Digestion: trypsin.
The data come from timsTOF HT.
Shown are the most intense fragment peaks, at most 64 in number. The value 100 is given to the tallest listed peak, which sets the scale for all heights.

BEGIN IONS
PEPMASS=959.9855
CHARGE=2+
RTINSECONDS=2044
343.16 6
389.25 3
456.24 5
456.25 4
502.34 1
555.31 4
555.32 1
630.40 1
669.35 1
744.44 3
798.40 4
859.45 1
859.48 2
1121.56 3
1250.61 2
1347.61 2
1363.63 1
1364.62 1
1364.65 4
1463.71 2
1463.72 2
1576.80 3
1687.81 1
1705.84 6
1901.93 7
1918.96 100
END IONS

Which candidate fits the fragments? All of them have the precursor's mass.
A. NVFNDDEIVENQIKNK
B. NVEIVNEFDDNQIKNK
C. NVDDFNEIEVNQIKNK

Choice B (NVEIVNEFDDNQIKNK). Count of matched b and y ions: 5 for A, 16 for B and 5 for C.

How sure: secure
Peak annotations: 389.25 -> y3 +KNK; 502.34 -> y4 +I; 630.40 -> y5 +Q; 744.44 -> y6 +N; 859.45 -> y7 +D; 1121.56 -> y9 +FD; 1250.61 -> y10 +E; 1364.65 -> y11 +N; 1463.71 -> y12 +V; 1576.80 -> y13 +I; 1705.84 -> y14 +E; 343.16 -> b3 +NVE; 456.24 -> b4 +I; 555.31 -> b5 +V; 669.35 -> b6 +N; 798.40 -> b7 +E; 1347.61 -> y11-17; 1687.81 -> y14-18; 1918.96 -> precursor